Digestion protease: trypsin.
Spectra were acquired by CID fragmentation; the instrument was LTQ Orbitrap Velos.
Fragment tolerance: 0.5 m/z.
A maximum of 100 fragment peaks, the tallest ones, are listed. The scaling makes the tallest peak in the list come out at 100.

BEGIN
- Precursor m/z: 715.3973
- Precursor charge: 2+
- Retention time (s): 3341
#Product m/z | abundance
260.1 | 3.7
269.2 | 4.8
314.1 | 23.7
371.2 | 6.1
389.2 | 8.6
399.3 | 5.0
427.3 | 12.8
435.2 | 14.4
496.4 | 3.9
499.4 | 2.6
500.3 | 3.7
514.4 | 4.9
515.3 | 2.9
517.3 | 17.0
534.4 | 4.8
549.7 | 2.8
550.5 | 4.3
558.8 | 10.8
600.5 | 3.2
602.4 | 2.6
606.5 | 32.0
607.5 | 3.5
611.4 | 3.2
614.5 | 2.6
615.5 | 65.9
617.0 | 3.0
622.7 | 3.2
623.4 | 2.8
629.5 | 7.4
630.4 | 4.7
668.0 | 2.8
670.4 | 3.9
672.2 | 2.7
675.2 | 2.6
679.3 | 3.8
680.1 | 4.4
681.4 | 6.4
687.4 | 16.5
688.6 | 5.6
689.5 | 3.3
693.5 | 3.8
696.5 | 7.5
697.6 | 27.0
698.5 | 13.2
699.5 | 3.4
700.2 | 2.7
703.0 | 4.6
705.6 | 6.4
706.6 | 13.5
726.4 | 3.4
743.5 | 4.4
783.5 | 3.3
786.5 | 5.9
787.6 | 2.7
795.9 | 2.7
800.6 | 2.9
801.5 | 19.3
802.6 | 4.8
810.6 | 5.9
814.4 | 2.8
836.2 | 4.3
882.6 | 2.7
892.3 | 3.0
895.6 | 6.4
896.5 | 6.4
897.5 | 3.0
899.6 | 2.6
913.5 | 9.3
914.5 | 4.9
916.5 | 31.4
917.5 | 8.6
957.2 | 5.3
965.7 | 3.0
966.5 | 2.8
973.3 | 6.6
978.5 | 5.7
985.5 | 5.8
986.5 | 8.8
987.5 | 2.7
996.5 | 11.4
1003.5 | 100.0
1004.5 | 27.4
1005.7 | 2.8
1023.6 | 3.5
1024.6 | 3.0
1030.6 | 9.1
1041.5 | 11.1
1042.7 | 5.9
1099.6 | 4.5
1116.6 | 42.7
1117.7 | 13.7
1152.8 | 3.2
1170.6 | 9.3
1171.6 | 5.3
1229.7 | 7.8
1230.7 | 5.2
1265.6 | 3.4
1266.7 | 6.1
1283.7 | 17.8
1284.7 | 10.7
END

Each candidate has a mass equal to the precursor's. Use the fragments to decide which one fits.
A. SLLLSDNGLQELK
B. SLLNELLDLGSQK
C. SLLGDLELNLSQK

Candidate A. Matched ions (b and y): 23 for A, 9 for B and 8 for C.

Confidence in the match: 99%
Identified fragments: 389.2 -> y3 | 517.3 -> y4 | 630.4 -> y5 | 687.4 -> y6 | 801.5 -> y7 | 916.5 -> y8 | 1003.5 -> y9 | 1116.6 -> y10 | 558.8 -> y10^2 | 1229.7 -> y11 | 615.5 -> y11^2 | 314.1 -> b3 | 427.3 -> b4 | 514.4 -> b5 | 743.5 -> b7 | 913.5 -> b9 | 1041.5 -> b10 | 1170.6 -> b11 | 1283.7 -> b12 | 499.4 -> y4-H2O | 500.3 -> y4-NH3 | 670.4 -> y6-NH3 | 985.5 -> y9-H2O | 986.5 -> y9-NH3 | 606.5 -> y11-H2O^2 | 496.4 -> b5-H2O | 611.4 -> b6-H2O | 726.4 -> b7-NH3 | 1023.6 -> b10-H2O | 1266.7 -> b12-NH3 | 399.3 -> a4 | 706.6 -> parent-H2O^2 | 688.6 -> y6 M+1 | 802.6 -> y7 M+1 | 914.5 -> b9 M+1 | 917.5 -> y8 M+1 | 987.5 -> y9-NH3 M+1 | 1004.5 -> y9 M+1 | 1042.7 -> b10 M+1 | 1117.7 -> y10 M+1 | 1171.6 -> b11 M+1 | 1230.7 -> y11 M+1 | 1284.7 -> b12 M+1